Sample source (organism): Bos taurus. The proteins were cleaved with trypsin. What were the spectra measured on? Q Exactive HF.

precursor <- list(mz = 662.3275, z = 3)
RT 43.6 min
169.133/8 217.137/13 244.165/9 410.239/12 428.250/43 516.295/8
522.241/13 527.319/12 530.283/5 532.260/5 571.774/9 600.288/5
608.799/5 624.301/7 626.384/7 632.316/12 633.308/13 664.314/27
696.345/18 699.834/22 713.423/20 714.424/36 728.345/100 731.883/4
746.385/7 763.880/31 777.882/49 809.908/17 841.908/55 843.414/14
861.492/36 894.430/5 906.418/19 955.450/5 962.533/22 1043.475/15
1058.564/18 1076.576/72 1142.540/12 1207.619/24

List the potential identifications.
M[Oxidation]REC[Carbamidomethyl]ISIHVGQAGVQIGN
Confidence in the match: confident, 99%

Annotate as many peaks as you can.
b(8)(2+): 522.24
b(9)(2+): 571.77
b(10)(2+): 600.29
b(11)(2+): 664.31
b(12)(2+): 699.83
b(13)(2+): 728.35
b(14)(2+): 777.88
b(15)(2+): 841.91
b(7): 906.42
b(8): 1043.48
b(9): 1142.54